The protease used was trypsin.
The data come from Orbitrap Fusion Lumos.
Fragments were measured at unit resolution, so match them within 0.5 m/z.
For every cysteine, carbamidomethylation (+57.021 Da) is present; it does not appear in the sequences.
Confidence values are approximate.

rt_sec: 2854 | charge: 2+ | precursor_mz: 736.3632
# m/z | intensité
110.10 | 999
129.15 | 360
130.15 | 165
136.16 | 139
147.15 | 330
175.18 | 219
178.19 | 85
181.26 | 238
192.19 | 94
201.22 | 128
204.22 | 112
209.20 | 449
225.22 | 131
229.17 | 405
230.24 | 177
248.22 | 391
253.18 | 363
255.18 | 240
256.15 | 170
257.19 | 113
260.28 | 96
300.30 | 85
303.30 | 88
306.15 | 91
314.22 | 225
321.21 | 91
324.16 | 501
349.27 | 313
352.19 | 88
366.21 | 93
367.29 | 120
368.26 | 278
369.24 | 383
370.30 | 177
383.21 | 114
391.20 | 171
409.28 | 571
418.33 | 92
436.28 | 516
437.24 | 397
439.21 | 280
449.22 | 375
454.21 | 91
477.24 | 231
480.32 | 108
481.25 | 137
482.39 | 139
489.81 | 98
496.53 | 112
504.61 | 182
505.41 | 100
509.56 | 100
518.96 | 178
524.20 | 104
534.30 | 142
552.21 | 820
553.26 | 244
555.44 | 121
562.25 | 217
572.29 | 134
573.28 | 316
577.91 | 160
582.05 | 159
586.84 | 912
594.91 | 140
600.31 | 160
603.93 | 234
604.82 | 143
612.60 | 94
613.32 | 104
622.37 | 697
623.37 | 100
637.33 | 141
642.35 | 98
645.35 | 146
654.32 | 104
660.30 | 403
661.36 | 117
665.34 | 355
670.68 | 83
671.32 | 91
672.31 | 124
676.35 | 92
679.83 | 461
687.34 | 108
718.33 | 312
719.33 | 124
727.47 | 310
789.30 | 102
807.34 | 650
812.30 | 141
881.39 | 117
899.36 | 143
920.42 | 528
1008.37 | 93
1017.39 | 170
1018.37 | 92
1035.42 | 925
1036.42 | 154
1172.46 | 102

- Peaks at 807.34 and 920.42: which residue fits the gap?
  Observed difference: 113.08. Matching residue: leucine or isoleucine (L/I). Residue mass: 113.08.

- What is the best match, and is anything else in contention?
  IDAHDIFSHSTTK
How sure: firm, 99%
Alternative assignments: none close

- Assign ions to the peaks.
  110.10	imm. H
129.15	y1-18
147.15	y1
201.22	a2
229.17	b2
248.22	y2
300.30	b3
349.27	y3
409.28	a4
436.28	y4
524.20	a5
534.30	b5-18
552.21	b5
553.26	b5+i
573.28	y5
586.84	y10^2
622.37	y11^2
642.35	y6-18
660.30	y6
661.36	y6+i
665.34	b6
679.83	y12^2
727.47	precursor-18^2
807.34	y7
881.39	b8-18
899.36	b8
920.42	y8
1035.42	y9
1172.46	y10

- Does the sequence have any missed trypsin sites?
  Zero missed sites.

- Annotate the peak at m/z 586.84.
  m/z 586.84 is y10^2: the last 10 residues (HDIFSHSTTK), charge 2+.

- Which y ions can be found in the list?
  y1, y2, y3, y4, y5, y6, y7, y8, y9, y10, y11 and y12.